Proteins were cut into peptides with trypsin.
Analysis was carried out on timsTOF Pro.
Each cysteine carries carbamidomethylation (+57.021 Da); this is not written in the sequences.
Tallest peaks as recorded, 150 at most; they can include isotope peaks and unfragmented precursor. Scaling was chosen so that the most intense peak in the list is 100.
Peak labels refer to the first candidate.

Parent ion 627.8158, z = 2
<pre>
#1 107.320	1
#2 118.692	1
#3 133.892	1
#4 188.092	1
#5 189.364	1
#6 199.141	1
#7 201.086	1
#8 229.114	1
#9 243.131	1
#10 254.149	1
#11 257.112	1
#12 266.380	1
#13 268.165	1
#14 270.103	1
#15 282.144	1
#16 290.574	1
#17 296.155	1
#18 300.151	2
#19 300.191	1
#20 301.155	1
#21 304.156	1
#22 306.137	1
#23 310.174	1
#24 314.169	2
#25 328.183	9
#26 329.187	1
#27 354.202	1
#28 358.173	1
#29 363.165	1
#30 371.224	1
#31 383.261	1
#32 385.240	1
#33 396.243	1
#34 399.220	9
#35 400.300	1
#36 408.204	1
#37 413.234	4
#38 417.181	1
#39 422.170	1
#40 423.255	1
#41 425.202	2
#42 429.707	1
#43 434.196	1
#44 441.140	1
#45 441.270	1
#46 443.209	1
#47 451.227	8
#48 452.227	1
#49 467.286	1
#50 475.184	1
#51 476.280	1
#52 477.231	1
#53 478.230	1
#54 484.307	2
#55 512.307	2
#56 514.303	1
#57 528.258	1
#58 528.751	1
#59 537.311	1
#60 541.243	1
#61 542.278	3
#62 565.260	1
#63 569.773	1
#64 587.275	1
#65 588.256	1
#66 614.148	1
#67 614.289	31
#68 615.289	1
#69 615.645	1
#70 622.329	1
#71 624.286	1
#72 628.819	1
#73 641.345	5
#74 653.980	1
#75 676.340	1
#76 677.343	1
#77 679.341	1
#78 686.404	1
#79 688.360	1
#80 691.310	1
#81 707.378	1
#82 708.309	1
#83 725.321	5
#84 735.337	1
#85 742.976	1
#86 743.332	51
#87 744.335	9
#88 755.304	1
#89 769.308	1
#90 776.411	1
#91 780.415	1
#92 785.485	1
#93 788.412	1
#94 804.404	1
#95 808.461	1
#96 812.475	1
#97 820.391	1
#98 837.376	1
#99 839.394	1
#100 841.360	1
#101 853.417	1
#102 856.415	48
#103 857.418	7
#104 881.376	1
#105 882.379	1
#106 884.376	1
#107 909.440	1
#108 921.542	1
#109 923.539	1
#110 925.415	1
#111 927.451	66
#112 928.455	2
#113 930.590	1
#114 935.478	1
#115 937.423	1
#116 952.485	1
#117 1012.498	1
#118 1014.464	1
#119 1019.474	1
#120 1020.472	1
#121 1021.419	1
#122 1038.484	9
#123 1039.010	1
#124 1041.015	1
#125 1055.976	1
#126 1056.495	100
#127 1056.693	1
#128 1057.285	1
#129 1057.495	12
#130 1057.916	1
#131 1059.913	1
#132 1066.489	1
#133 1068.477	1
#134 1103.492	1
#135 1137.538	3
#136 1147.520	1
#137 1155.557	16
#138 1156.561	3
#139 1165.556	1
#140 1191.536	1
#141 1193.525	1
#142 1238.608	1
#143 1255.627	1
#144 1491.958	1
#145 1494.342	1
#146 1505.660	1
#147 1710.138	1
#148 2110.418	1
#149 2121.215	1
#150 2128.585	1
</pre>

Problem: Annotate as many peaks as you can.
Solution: b2 (199.141) | internal EA (201.086) | internal LE (243.131) | internal VEA-H2O (282.144) | internal VEA (300.151) | a3 (300.191) | internal VEA M+1 (301.155) | y2 (304.156) | b3-H2O (310.174) | internal EAL (314.169) | b3 (328.183) | b3 M+1 (329.187) | y5-H2O 2+ (363.165) | a4 (371.224) | b4 (399.220) | internal VEAL (413.234) | y3-NH3 (434.196) | internal EALE (443.209) | y3 (451.227) | y3 M+1 (452.227) | internal ALEY (477.231) | a5 (484.307) | b5 (512.307) | y8 2+ (528.751) | y9-NH3 2+ (569.773) | y4 (614.289) | y4 M+1 (615.289) | b6 (641.345) | y5-H2O (725.321) | y5 (743.332) | y5 M+1 (744.335) | a7 (776.411) | b7 (804.404) | y6-NH3 (839.394) | y6 (856.415) | y6 M+1 (857.418) | y7-H2O (909.440) | y7 (927.451) | y7 M+1 (928.455) | y8-H2O (1038.484) | y8 (1056.495) | y8 M+1 (1057.495) | y9-H2O (1137.538) | y9 (1155.557) | y9 M+1 (1156.561)

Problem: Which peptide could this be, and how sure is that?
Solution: VVEALEYFER
Probability: 0.99

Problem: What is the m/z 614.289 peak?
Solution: It is y4 at m/z 614.289: the last 4 residues (YFER), charge 1+.

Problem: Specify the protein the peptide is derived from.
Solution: Uncharacterized protein (PDIGIT_LOCUS7225, A0A9W4UDG2), residues 569 to 578.

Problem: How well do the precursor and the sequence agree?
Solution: The m/z calculates to 627.8219, so the error is -9.7 ppm.